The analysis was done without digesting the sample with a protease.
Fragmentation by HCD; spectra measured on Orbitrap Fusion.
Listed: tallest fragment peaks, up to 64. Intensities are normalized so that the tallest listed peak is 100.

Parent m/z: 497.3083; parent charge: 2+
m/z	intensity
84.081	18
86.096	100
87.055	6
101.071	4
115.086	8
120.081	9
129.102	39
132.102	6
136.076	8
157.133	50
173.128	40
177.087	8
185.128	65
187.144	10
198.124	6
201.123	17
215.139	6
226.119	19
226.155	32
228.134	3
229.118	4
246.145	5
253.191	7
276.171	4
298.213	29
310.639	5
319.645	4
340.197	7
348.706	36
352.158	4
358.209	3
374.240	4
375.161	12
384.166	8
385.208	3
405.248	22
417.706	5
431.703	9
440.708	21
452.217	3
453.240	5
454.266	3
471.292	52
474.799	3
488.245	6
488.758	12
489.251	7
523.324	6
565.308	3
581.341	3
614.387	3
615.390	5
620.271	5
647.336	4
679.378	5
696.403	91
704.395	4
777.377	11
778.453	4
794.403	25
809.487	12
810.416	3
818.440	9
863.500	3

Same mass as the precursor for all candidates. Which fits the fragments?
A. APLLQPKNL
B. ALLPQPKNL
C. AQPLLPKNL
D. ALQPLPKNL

B = ALLPQPKNL.

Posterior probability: 0.99
Explained peaks: imm L/I at 86.10, y6 at 696.40, b2 at 185.13, y4 at 471.29, a2 at 157.13, y6++ at 348.71, PK internal at 226.16, b3 at 298.21, y7++ at 405.25, PQ internal at 226.12, imm K-NH3 at 84.08, y7 at 809.49, PKN internal at 340.20, b5 at 523.32, imm N at 87.06, PQ-CO internal at 198.12, y1 at 132.10, y2 at 246.15, y6-NH3 at 679.38, y3 at 374.24, y2-NH3 at 229.12, imm Q at 101.07, PQPKN internal at 565.31, y2-H2O at 228.13, y4-NH3 at 454.27
Probably mixed in: SLFKDLNSA/2 at m/z 497.76, with y2 at 177.09, b2 at 201.12, y6 at 647.34, b6 at 704.40, y7 at 794.40, b7 at 818.44